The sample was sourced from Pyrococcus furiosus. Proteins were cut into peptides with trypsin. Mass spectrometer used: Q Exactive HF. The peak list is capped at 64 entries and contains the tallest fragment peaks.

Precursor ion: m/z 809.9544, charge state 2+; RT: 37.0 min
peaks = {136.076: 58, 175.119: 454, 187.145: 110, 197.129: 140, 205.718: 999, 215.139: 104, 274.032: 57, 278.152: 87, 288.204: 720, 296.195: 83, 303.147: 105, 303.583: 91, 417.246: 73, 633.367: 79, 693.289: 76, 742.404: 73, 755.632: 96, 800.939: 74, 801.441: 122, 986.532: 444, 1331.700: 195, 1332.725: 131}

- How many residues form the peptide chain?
  13 residues.

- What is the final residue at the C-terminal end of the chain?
  It is arginine (R).

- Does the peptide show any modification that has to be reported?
  No, there is none to report.

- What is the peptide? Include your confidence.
  ITVYRPFPVEEIR [confident, 99%]

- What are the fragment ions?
  y2 288.204; y1 175.119; y8 986.532; b11 1331.700; b2-H2O 197.129; precursor-NH3++ 801.441; a2 187.145; b2 215.139; b3-H2O 296.195; b5 633.367; precursor-H2O++ 800.939; y6 742.404; y3 417.246; Y immonium 136.076

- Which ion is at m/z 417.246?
  Assignment for m/z 417.246: y3, i.e. the last 3 residues (EIR), charge 1+.

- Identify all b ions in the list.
  b2, b5 and b11.

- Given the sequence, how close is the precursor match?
  The theoretical m/z is 809.9512, which gives an error of +3.9 ppm.